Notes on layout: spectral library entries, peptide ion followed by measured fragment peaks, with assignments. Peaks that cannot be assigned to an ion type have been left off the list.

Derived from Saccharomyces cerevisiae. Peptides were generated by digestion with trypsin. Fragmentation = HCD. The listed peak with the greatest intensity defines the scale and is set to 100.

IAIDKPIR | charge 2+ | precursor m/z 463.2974
> 157.134|75 = a2
> 175.119|33 = y1
> 185.130|44 = b2
> 314.697|11 = y5^2
> 371.238|30 = y6^2
> 385.258|40 = y3
> 406.761|51 = y7^2
> 513.353|84 = y4
> 628.381|100 = y5
> 741.466|64 = y6
> 812.500|42 = y7
Reliability: 99%

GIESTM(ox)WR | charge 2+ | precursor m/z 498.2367
> 102.055|2 = imm. E
> 104.053|100 = imm. M
> 112.087|1 = imm. R-NH3
> 143.118|12 = a2
> 158.093|3 = y1-NH3
> 171.114|3 = b2
> 175.120|27 = y1
> 361.198|1 = y2
> 508.238|1 = y3
> 632.322|3 = y5-CH4SO
> 696.318|2 = y5
> 761.363|6 = y6-CH4SO
> 825.353|2 = y6
Reliability: 95%